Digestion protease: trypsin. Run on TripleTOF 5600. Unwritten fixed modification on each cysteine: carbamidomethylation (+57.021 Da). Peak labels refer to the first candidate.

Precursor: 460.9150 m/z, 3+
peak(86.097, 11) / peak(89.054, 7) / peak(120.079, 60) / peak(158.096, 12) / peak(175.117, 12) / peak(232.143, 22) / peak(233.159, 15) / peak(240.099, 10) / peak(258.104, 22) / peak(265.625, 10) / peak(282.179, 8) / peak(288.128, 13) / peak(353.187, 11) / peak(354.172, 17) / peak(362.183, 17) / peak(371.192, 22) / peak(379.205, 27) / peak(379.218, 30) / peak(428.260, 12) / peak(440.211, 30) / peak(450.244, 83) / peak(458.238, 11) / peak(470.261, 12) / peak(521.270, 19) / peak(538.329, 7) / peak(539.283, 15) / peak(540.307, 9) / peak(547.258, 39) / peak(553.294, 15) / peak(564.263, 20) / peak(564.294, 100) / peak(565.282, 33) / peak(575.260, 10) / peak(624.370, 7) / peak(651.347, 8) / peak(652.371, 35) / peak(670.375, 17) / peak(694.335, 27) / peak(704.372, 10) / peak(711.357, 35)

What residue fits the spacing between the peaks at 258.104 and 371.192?
The residue matching the gap of 113.088 is leucine or isoleucine (L/I), residue mass 113.084.

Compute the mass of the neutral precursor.
In daltons, 1379.723, from (m/z − 1.00728) × 3.

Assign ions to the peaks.
175.117 y1 +R | 232.143 y2 +G | 379.205 y3 +F | 450.244 y4 +A | 564.294 y5 +N | 711.357 y6 +F | 258.104 b2 +QE | 371.192 b3 +I | 470.261 b4 +V | 670.375 b6 +SL | 362.183 y3-NH3 | 547.258 y5-NH3 | 694.335 y6-NH3 | 240.099 b2-H2O | 353.187 b3-H2O | 354.172 b3-NH3 | 539.283 b5-H2O | 652.371 b6-H2O | 86.097 immonium L/I | 120.079 immonium F

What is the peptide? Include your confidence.
1. QEIVSLFNAFGR | confident

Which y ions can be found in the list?
y1, y2, y3, y4, y5 and y6.